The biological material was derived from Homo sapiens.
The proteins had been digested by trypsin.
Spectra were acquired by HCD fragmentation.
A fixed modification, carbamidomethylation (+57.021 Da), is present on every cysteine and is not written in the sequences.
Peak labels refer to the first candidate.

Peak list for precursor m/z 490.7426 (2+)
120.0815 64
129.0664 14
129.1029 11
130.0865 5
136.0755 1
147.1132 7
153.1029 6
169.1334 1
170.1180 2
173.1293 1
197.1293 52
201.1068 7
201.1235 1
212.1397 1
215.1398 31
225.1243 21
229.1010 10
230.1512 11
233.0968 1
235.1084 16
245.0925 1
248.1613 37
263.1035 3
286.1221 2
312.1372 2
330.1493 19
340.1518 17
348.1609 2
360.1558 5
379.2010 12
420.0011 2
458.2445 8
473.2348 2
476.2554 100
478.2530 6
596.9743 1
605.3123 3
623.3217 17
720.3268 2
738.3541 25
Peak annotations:
y1: 147.1132
y2: 248.1613
y3: 379.2010
y4: 476.2554
y5: 623.3217
y6: 738.3541
y1-H2O: 129.1029
y1-NH3: 130.0865
y2-H2O: 230.1512
y4-H2O: 458.2445
y5-H2O: 605.3123
b2-H2O: 225.1243
b3-H2O: 340.1518
a2: 215.1398
PM-CO internal: 201.1068
PM internal: 229.1010
MT internal: 233.0968
DF-CO internal: 235.1084
DF internal: 263.1035
PMT-H2O internal: 312.1372
PMT internal: 330.1493
DFP internal: 360.1558
Imm-F: 120.0815
Interpretation: EIDFPMTK
ID confidence: confident
Not ruled out: none in contention
Calculated monoisotopic mass: 979.4685 Da | Precursor mass error: +2.2 ppm | Cleavages seen: 6 of 7 | Protein's organism: Homo sapiens | Neutral mass: 979.471 Da